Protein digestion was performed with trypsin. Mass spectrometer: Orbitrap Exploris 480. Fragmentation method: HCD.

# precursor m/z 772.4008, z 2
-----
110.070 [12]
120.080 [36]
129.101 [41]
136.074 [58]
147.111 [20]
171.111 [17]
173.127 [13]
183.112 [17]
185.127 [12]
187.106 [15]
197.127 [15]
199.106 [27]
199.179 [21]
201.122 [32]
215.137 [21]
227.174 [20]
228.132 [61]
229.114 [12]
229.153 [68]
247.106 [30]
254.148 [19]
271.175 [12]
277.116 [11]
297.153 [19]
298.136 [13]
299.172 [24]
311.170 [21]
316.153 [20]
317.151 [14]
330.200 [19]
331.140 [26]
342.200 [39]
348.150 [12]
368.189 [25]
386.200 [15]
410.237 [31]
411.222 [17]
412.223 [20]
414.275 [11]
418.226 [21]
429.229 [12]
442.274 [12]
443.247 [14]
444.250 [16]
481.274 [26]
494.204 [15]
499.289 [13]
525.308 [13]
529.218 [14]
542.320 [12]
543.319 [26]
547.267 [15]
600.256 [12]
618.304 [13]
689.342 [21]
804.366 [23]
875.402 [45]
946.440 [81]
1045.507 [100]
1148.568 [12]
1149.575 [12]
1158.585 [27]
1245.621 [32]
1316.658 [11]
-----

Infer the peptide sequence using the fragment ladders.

The 2+ precursor ion, m/z 772.4008, has neutral mass 1542.787 Da.

y series, reading in from the C-terminus, initial value water plus a proton (19.018):
y1 147.111: +128.093 = K
y 418.226: +271.115 = a gap (could be D + R, in either order)
y 547.267: +129.041 = E
y 618.304: +71.037 = A
y 689.342: +71.038 = A
y 804.366: +115.024 = D
y 875.402: +71.036 = A
y 946.440: +71.038 = A
y 1045.507: +99.067 = V
y 1158.585: +113.078 = L/I
y 1245.621: +87.036 = S
y 1316.658: +71.037 = A
Last y ion to whole peptide (MH+): 227.14 = a gap (could be A + R, or L/I + N, or Q + V, in either order)

b-ion series, N-terminus onward, starting at 1.007 (a proton):
b 228.132: +227.125 = a gap (could be A + R, or L/I + N, or Q + V, in either order)
b 299.172: +71.040 = A
b 386.200: +87.028 = S

Sequence with mass gaps: (227.125 Da)ASLVAADAAE(271.115 Da)K. L stands for leucine or isoleucine, which have the same mass.

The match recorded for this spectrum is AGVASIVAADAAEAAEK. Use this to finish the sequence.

Gap 227.125 -> AGV (227.127)
Gap 271.115 -> AAE (271.117)
Calculated mass 1542.789 Da; observed 1542.787 Da.

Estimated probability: 0.99
Fragment ions: {"y1-H2O+": 129.101, "y1+": 147.111, "b3+": 228.132, "a4+": 271.175, "b4+": 299.172, "b5-H2O+": 368.189, "b5+": 386.200, "y4+": 418.226, "b6-H2O+": 481.274, "y5+": 547.267, "y6+": 618.304, "y7+": 689.342, "y8+": 804.366, "y9+": 875.402, "y10+": 946.440, "y11+": 1045.507, "y12+": 1158.585, "y13+": 1245.621, "y14+": 1316.658}